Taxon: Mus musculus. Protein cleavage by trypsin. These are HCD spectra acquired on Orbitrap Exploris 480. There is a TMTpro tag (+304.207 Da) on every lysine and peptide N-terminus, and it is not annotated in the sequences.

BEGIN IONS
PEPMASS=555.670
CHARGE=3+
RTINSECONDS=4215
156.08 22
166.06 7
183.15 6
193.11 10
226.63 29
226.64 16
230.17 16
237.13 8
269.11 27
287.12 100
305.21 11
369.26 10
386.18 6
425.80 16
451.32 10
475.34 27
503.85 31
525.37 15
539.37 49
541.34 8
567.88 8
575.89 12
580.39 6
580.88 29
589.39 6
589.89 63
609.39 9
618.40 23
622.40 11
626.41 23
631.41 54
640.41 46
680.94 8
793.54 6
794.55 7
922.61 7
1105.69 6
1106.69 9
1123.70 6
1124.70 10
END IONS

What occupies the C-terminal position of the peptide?
M, methionine.

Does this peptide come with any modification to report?
Modifications to report: none.

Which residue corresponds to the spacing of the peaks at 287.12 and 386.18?
The distance between the peaks is 99.06, which fits the residue mass of valine (V), 99.07.

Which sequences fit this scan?
1) KLVGATTVHM | 0.99

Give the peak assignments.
{"287.12": "y2", "386.18": "y3", "369.26": "b1 2+", "425.80": "b2 2+", "475.34": "b3 2+", "503.85": "b4 2+", "539.37": "b5 2+", "589.89": "b6 2+", "640.41": "b7 2+", "269.11": "y2-H2O", "580.88": "b6-H2O 2+", "631.41": "b7-H2O 2+", "680.94": "b8-H2O 2+", "237.13": "int. VH", "305.21": "cleaved tag"}

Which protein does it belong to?
D-glutamate cyclase, mitochondrial (Dglucy, Q8BH86), residues 608 to 617.

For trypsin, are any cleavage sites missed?
1; cleavage was missed after K1.

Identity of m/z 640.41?
You are looking at b7 2+ at m/z 640.41, which corresponds to the first 7 residues (KLVGATT), charge 2+.